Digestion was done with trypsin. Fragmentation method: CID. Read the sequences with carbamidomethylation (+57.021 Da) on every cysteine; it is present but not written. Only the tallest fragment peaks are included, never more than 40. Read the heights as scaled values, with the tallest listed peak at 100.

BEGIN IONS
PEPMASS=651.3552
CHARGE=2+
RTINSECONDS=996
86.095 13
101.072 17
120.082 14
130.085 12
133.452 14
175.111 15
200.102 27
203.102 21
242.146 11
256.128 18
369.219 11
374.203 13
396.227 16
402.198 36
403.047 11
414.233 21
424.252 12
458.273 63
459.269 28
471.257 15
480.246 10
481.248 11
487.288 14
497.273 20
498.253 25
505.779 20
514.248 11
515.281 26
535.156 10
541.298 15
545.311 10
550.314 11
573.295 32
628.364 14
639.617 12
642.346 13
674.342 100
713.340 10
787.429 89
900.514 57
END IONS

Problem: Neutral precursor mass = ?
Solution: First m/z − 1.00728, then × 2: 1300.696 Da.

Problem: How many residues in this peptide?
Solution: Length: 12 residues.

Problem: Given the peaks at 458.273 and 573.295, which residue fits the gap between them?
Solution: The two peaks differ by 115.022; this matches aspartate (D), residue mass 115.027.

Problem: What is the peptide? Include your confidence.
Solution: TTAQLLTDPSVR, 99%

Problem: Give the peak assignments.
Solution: 674.342 y_6, 787.429 y_7, 458.273 y_4, 900.514 y_8, 402.198 b_4, 573.295 y_5, 200.102 int AQ, 515.281 b_5, 498.253 b_5-NH3, 414.233 int TAQL, 203.102 b_2, 497.273 b_5-H2O, 505.779 y_9-H2O++, 256.128 b_3-H2O, 101.072 imm. Q, 175.111 a_2, 541.298 y_10-H2O++, 487.288 a_5, 628.364 b_6, 374.203 a_4, 642.346 precursor-H2O++, 86.095 imm. L/I, 550.314 y_10++